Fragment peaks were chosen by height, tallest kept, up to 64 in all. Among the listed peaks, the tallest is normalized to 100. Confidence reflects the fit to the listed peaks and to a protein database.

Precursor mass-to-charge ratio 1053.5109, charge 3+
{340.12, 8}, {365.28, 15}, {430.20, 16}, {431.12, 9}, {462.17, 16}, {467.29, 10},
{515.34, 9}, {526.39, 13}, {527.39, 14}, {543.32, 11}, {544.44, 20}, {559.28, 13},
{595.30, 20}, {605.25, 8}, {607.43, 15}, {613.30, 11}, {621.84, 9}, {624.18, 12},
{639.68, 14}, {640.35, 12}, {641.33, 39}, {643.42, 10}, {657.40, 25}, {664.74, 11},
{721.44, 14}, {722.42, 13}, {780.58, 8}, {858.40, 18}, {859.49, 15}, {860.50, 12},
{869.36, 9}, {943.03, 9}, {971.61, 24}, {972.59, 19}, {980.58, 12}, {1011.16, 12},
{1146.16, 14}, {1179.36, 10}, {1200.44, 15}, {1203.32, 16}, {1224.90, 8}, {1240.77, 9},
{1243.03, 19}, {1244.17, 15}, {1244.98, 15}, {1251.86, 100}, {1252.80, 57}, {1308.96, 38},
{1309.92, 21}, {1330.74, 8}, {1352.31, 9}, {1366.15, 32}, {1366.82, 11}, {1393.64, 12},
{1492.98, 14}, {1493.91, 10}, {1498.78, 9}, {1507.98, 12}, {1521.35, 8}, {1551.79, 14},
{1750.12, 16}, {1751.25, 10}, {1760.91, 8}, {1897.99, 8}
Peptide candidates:
- N(+0.98)GEQLNPDQLEAVEKYEEVLHN(+0.98)LEFAK (0.40)
- N(+0.98)GEQLNPDQ(+0.98)LEAVEKYEEVLHNLEFAK (0.35)
- NGEQ(+0.98)LNPDQLEAVEKYEEVLHN(+0.98)LEFAK (0.10)
- NGEQ(+0.98)LNPDQ(+0.98)LEAVEKYEEVLHNLEFAK (0.05)
From protein: Caprin family member 2 (Caprin2, A0ABK0M449); Location: 161-187; Precursor neutral mass: 3157.511 Da
Peak annotations, taking the likeliest candidate: y3 at 365.28 | b4 at 430.20 | a5 at 515.34 | b5-NH3 at 526.39 | b5 at 543.32 | y5 at 607.43 | b6-NH3 at 640.35 | b6 at 657.40 | y6 at 722.42 | y7 at 859.49 | b8 at 869.36 | y8 at 972.59 | y20++ at 1203.32 | y21++ at 1251.86 | y22++ at 1308.96

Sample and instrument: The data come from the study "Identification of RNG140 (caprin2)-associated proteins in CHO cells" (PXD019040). The sample analysed here came from Rattus norvegicus. Sample details: strain: CHO; material: cells; genotype: stable expression of RNG140-GFP; treatment: anti-GFP immunoprecipitation; extract: immunoprecipitate, in-gel trypsin digest. Digested with trypsin. Recorded on LTQ Orbitrap Elite. The fragment scans are low resolution (about ±0.5 m/z).